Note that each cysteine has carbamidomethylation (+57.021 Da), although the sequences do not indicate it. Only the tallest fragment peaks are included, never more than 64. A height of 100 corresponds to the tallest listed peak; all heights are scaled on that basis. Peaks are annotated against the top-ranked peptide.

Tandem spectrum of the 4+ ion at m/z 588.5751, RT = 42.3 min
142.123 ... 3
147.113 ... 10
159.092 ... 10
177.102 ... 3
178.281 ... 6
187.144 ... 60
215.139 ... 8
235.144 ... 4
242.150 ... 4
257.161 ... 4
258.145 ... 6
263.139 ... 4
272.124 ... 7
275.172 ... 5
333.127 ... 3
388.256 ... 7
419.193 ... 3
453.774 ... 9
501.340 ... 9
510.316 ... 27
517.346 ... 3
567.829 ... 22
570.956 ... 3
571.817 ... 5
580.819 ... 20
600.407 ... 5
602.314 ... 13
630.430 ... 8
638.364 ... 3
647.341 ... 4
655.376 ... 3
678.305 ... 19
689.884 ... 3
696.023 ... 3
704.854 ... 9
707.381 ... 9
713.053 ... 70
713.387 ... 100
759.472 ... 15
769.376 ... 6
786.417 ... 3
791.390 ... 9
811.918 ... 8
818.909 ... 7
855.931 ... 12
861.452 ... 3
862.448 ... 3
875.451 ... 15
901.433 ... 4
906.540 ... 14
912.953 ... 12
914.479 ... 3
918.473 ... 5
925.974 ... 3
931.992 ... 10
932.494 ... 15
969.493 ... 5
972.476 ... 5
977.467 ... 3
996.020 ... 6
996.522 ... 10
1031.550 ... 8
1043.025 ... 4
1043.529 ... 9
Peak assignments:
* 713.387 = y17+++ M+1
* 713.053 = y17+++
* 187.144 = a2+
* 147.113 = y1+
* 501.340 = y4+
* 811.918 = b13++
* 215.139 = b2+
* 388.256 = y3+
* 258.145 = y2-NH3+
* 600.407 = y5+
* 275.172 = y2+
* 257.161 = y2-H2O+
* 925.974 = b15++
* 689.884 = b11++
Possible identities:
- TIPRFYYRLPAEDEVLLQK [good]
PTMs: none; Molecular formula: C110H171N27O30; Calculated mass: 2350.2685 Da; Cleavages seen: 8 of 18; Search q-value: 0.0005; Neutral mass: 2350.271 Da; Residues whose order the peaks leave open: T1-I2, P3-A11, E12-D13

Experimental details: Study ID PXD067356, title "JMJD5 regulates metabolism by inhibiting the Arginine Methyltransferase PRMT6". Species in the dataset: Homo sapiens and Mus musculus. Sample conditions: genotype: JMJD5 wild type. The protease here was trypsin. For these measurements the instrument was Orbitrap Fusion Lumos and fragmentation was done by HCD.